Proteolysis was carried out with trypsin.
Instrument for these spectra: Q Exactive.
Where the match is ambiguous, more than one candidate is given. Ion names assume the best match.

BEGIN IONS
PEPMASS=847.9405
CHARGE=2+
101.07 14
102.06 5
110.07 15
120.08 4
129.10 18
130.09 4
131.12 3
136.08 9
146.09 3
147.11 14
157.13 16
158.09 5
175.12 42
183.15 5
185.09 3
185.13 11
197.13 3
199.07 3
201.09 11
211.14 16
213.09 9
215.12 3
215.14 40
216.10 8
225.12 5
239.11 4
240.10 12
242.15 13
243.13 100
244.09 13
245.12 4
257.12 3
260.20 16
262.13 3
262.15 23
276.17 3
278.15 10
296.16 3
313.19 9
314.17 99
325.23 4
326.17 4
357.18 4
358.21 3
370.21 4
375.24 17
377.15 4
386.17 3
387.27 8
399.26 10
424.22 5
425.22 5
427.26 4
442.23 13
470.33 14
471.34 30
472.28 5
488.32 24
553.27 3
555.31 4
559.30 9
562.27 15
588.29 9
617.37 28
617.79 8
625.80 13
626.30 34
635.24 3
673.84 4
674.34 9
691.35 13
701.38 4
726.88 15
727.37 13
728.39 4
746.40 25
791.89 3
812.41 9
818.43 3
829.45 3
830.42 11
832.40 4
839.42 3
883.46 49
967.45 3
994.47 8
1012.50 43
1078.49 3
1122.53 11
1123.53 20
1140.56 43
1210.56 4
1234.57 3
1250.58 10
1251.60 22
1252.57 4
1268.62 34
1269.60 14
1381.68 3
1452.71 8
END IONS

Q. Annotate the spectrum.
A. 175.12 -> y1 +R, 262.15 -> y2 +S, 375.24 -> y3 +L, 488.32 -> y4 +L, 617.37 -> y5 +E, 746.40 -> y6 +E, 883.46 -> y7 +H, 442.23 -> y7^2, 1012.50 -> y8 +E, 1140.56 -> y9 +Q, 1268.62 -> y10 +Q, 691.35 -> y11^2 +L, 726.88 -> y12^2 +A, 243.13 -> b2 +LE, 314.17 -> b3 +A, 427.26 -> b4 +L, 555.31 -> b5 +Q, 812.41 -> b7 +QE, 158.09 -> y1-NH3, 245.12 -> y2-NH3, 358.21 -> y3-NH3, 728.39 -> y6-H2O, 1123.53 -> y9-NH3, 562.27 -> y9-NH3^2, 1251.60 -> y10-NH3, 625.80 -> y10-H2O^2, 626.30 -> y10-NH3^2, 225.12 -> b2-H2O, 296.16 -> b3-H2O, 215.14 -> a2, 399.26 -> a4, 839.42 -> precursor-NH3^2, 157.13 -> internal AL-CO, 185.13 -> internal AL, 201.09 -> internal EA, 242.15 -> internal LQ, 257.12 -> internal QQ, 313.19 -> internal ALQ, 370.21 -> internal LQQ, 386.17 -> internal QQE, 101.07 -> immonium Q, 102.06 -> immonium E, 110.07 -> immonium H

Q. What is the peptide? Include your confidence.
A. LEALQQEHEELLSR, probability 99%

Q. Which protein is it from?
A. Kinesin heavy chain (kin, P48467), residues 647 to 660.